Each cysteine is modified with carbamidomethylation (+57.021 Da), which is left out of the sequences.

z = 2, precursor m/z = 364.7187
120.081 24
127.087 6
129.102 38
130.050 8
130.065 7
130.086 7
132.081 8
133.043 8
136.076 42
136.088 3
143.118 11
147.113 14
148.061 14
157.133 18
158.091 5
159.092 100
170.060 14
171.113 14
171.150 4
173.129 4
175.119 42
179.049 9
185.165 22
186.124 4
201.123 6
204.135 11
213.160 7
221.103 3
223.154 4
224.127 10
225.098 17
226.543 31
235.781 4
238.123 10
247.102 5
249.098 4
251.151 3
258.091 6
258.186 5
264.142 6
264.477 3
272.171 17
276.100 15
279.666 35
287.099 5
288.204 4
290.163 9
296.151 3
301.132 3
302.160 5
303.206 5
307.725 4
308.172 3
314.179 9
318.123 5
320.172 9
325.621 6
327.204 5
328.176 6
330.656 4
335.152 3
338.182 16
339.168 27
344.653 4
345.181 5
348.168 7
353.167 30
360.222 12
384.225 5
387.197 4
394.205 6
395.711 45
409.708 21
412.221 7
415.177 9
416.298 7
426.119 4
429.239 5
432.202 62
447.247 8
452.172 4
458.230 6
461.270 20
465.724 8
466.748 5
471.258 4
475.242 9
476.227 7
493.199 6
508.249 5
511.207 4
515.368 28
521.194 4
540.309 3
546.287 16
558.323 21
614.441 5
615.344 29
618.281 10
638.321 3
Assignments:
y1 +K	147.113
y2 +G	204.135
y3 +V	303.206
y4 +G	360.222
y5 +T	461.270
y6 +P	558.323
y6(2+)	279.666
y7 +G	615.344
y7(2+)	308.172
b2 +LG	171.113
y1-H2O	129.102
y1-NH3	130.086
y2-H2O	186.124
y6-H2O	540.309
a2	143.118
Top hit: LGPTGVGK
Confidence: medium, 80%
Also possible: IGPTGVGK [very low, 15%]
Measured neutral mass: 727.423 Da

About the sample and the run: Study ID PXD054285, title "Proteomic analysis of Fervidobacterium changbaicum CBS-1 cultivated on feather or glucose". The sample analysed here came from Fervidobacterium changbaicum. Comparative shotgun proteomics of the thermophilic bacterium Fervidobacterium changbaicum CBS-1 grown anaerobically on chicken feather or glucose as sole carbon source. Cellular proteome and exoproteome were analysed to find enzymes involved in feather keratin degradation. Experimental condition: strain: CBS-1; genome: CP026721. Cleaved with trypsin. Which instrument? Orbitrap Exploris 480.